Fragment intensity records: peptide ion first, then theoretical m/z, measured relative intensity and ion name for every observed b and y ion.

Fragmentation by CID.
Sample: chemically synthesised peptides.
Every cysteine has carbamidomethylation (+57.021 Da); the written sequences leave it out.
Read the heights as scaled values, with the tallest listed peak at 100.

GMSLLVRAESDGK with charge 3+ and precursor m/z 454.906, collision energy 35
587.825; 100 = y11(2+)
487.767; 21 = y9(2+)
431.225; 18 = y8(2+)
544.309; 10 = y10(2+)
502.269; 7 = b5
189.069; 7 = b2
381.691; 5 = y7(2+)
204.134; 3 = y2
379.223; 3 = b7(2+)
580.292; 2 = b11(2+)
276.101; 2 = b3
606.273; 2 = y6
406.193; 2 = y4
389.185; 2 = b4
479.263; 2 = b9(2+)
414.742; 1 = b8(2+)
601.338; 1 = b6
535.236; 1 = y5
653.345; 1 = y12(2+)
147.113; 1 = y1
762.374; 1 = y7
319.161; 1 = y3
268.122; 1 = y5(2+)
974.527; 1 = y9
828.476; 1 = b8
1087.611; 1 = y10
957.519; 1 = b9

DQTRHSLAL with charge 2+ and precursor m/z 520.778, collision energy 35
455.230; 100 = b8(2+)
419.712; 39 = b7(2+)
363.170; 17 = b6(2+)
463.264; 11 = y8(2+)
638.300; 7 = b5
838.417; 7 = b7
725.333; 6 = b6
797.463; 5 = y7
203.139; 4 = y2
501.242; 3 = b4
319.654; 3 = b5(2+)
696.415; 2 = y6
244.093; 2 = b2
540.314; 2 = y5
399.235; 2 = y7(2+)
909.454; 2 = b8
345.140; 1 = b3
403.255; 1 = y4
316.223; 1 = y3
251.124; 1 = b4(2+)

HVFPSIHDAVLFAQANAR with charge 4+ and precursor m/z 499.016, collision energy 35
682.362; 100 = b12(2+)
478.922; 74 = b13(3+)
608.827; 68 = b11(2+)
431.236; 47 = y4
717.880; 31 = b13(2+)
559.295; 28 = y5
360.199; 19 = y3
455.243; 18 = b12(3+)
552.285; 15 = b10(2+)
315.670; 12 = y6(2+)
280.151; 8 = y5(2+)
781.909; 8 = b14(2+)
630.332; 8 = y6
389.204; 6 = y7(2+)
246.156; 2 = y2
406.221; 1 = b11(3+)
606.981; 1 = b17(3+)
216.122; 1 = y4(2+)
777.400; 1 = y7
481.256; 1 = b4
445.746; 1 = y8(2+)
583.302; 1 = b16(3+)
175.119; 1 = y1
681.372; 1 = b6
237.135; 1 = b2
467.233; 1 = b8(2+)
384.203; 1 = b3
241.132; 1 = b4(2+)
530.799; 1 = y10(2+)
409.719; 1 = b7(2+)
817.428; 1 = b15(2+)
537.286; 1 = y15(3+)
568.288; 1 = b5
273.482; 1 = b7(3+)
818.431; 1 = b7
368.526; 1 = b10(3+)
1103.563; 1 = b10
475.925; 1 = y13(3+)
438.230; 1 = y12(3+)
933.458; 1 = b8

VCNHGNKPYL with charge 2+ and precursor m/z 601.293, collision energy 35
535.745; 100 = b9(2+)
810.368; 96 = b7
392.218; 49 = y3
551.759; 36 = y9(2+)
691.377; 35 = y6
942.479; 26 = y8
682.273; 25 = b6
471.743; 23 = y8(2+)
511.208; 21 = b4
828.436; 19 = y7
454.214; 18 = b8(2+)
520.313; 11 = y4
568.230; 11 = b5
260.106; 10 = b2
295.165; 10 = y2
374.149; 7 = b3
634.356; 6 = y5
907.420; 5 = b8
414.722; 4 = y7(2+)
405.687; 2 = b7(2+)
1102.510; 1 = y9
1070.484; 1 = b9
346.192; 1 = y6(2+)

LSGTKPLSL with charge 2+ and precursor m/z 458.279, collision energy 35
715.435; 100 = y7
201.123; 37 = b2
697.424; 25 = b7
802.467; 25 = y8
784.456; 24 = b8
219.134; 14 = y2
429.271; 13 = y4
392.732; 10 = b8(2+)
557.366; 9 = y5
359.193; 7 = b4
487.287; 7 = b5
658.413; 4 = y6
349.216; 3 = b7(2+)
401.737; 3 = y8(2+)
132.102; 2 = y1
584.340; 2 = b6
358.221; 2 = y7(2+)
258.145; 1 = b3
332.218; 1 = y3
329.710; 1 = y6(2+)
292.674; 1 = b6(2+)
279.186; 1 = y5(2+)

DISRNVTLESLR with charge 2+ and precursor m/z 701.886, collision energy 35
644.373; 100 = y11(2+)
1028.537; 15 = b9
375.235; 12 = y3
931.521; 10 = y8
718.409; 10 = y6
817.478; 5 = y7
587.831; 5 = y10(2+)
899.495; 5 = b8
1228.653; 5 = b11
685.363; 4 = b6
617.362; 4 = y5
1115.569; 3 = b10
504.278; 3 = y4
472.251; 2 = b4
786.410; 2 = b7
586.294; 2 = b5
544.315; 1 = y9(2+)
558.288; 1 = b10(2+)
288.203; 1 = y2
393.709; 1 = b7(2+)
1087.622; 1 = y9
229.118; 1 = b2
316.150; 1 = b3
514.772; 1 = b9(2+)
450.251; 1 = b8(2+)
409.243; 1 = y7(2+)
1174.654; 1 = y10
343.185; 1 = b6(2+)
466.264; 1 = y8(2+)

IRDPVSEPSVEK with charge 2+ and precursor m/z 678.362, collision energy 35
797.415; 100 = b7
559.309; 77 = y5
971.504; 52 = y9
385.219; 39 = b3
1209.611; 35 = b11
1080.568; 35 = b10
668.373; 17 = b6
581.341; 14 = b5
1086.531; 12 = y10
775.383; 12 = y7
981.500; 12 = b9
276.155; 7 = y2
270.192; 6 = b2
375.224; 5 = y3
482.272; 5 = b4
462.256; 4 = y4
621.820; 3 = y11(2+)
894.468; 3 = b8
605.309; 3 = b11(2+)
688.351; 2 = y6
491.254; 2 = b9(2+)
540.788; 1 = b10(2+)
874.452; 1 = y8
447.738; 1 = b8(2+)
486.256; 1 = y9(2+)
399.211; 1 = b7(2+)
388.195; 1 = y7(2+)
1242.632; 1 = y11

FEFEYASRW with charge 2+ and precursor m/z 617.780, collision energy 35
958.442; 100 = y7
682.331; 60 = y5
277.118; 60 = b2
1030.463; 58 = b8
519.267; 50 = y4
448.230; 33 = y3
811.373; 30 = y6
515.735; 29 = b8(2+)
553.229; 24 = b4
424.187; 16 = b3
787.330; 15 = b6
716.293; 15 = b5
479.725; 15 = y7(2+)
205.097; 14 = y1
361.198; 9 = y2
874.362; 4 = b7
406.190; 3 = y6(2+)
544.246; 3 = y8(2+)
1087.484; 3 = y8
260.137; 1 = y4(2+)

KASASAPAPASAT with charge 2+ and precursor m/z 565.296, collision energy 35
684.367; 100 = b8
505.767; 92 = b12(2+)
446.225; 78 = y5
516.278; 45 = b6
685.352; 38 = y8
614.314; 35 = y7
852.457; 22 = b10
470.248; 20 = b11(2+)
939.489; 19 = b11
517.262; 12 = y6
445.241; 12 = b5
426.732; 8 = b10(2+)
1010.527; 7 = b12
772.384; 5 = y9
191.103; 4 = y2
613.330; 3 = b7
358.208; 3 = b4
278.135; 3 = y3
843.421; 2 = y10
391.214; 2 = b9(2+)
781.420; 1 = b9
930.453; 1 = y11
287.171; 1 = b3
349.172; 1 = y4
200.139; 1 = b2
1001.490; 1 = y12
342.687; 1 = b8(2+)
307.169; 1 = b7(2+)